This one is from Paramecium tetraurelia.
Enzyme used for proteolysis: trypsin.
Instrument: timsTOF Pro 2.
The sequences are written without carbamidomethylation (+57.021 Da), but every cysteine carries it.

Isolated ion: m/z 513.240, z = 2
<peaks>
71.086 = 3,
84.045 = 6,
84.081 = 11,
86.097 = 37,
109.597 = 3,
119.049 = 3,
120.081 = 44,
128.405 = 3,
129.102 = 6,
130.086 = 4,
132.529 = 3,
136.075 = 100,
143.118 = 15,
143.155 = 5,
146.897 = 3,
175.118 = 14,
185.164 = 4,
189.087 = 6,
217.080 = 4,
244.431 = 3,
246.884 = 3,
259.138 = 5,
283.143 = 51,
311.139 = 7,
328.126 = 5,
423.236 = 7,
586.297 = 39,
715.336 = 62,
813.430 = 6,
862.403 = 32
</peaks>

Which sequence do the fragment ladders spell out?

The precursor has m/z 513.240 and charge 2+, which gives a neutral mass of 1024.465 Da.

y series from the C-terminal end, starting value H2O + H+ (19.018):
y1 175.118: +156.100 = R
y3 423.236: +248.118 = a gap that could be F + T
y4 586.297: +163.061 = Y
y5 715.336: +129.039 = E
y6 862.403: +147.067 = F
Mass difference, last y ion to MH+: 163.07 = Y

Partial sequence: YFEY(248.118 Da)R.

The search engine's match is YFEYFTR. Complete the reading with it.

FT weighs 248.116, for the gap of 248.118.
Total: 1024.465 Da calculated, 1024.465 Da from the precursor.

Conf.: secure
Labelled peaks: 136.08 imm Y | 715.34 y5 | 283.14 a2 | 120.08 imm F | 586.30 y4 | 862.40 y6 | 175.12 y1 | 423.24 y3 | 311.14 b2 | 84.05 imm E-H2O | 259.14 y2-NH3